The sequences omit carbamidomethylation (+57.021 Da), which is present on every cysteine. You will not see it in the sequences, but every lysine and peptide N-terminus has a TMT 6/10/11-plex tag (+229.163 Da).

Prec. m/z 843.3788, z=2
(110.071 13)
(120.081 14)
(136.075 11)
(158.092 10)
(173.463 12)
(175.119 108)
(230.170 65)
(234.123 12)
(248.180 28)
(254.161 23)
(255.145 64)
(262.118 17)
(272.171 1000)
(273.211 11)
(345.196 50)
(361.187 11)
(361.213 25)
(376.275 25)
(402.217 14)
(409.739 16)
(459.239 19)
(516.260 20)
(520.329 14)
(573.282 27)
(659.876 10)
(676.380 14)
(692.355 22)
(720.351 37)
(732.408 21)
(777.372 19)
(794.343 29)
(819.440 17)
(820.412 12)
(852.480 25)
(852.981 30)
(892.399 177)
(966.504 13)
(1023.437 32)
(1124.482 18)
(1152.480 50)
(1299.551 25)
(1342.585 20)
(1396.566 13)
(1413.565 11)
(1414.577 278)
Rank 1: DGGGGFGDMEFDPR (0.90)
Chemical formula: C69[13C]4H105N18[15N]O25S; Intensity explained: 86%; Bonds covered: 13 of 13; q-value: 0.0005; From protein: COP9 signalosome complex subunit 6 (CTHT_0037820, G0S874); Protein's organism: Chaetomium thermophilum; Precursor neutral mass: 1684.743 Da; Stretches of unproven order: none
Marked peaks:
m/z 175.119: y1
m/z 272.171: y2
m/z 794.343: y6
m/z 345.196: b1
m/z 402.217: b2
m/z 459.239: b3
m/z 516.260: b4
m/z 573.282: b5
m/z 720.351: b6
m/z 777.372: b7
m/z 892.399: b8
m/z 1023.437: b9
m/z 1152.480: b10
m/z 1299.551: b11
m/z 1414.577: b12
m/z 158.092: y1-17
m/z 254.161: y2-18
m/z 255.145: y2-17
m/z 1396.566: b12-18
m/z 692.355: a6
m/z 1124.482: a10
m/z 262.118: int(GGF)
m/z 120.081: Imm-F
m/z 230.170: tag ion

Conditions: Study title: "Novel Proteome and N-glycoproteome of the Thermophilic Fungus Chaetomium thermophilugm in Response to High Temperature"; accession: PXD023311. This sample is of Thermochaetoides thermophila origin. Sample details: strain: CGMCC 3.17990; material: mycelium; medium: CCM medium; time: 3 days growth; temperature: 30, 50 and 55 °C mixed in one TMT set; fraction: 2. Digestion was done with trypsin. Acquired on Q Exactive Plus with HCD.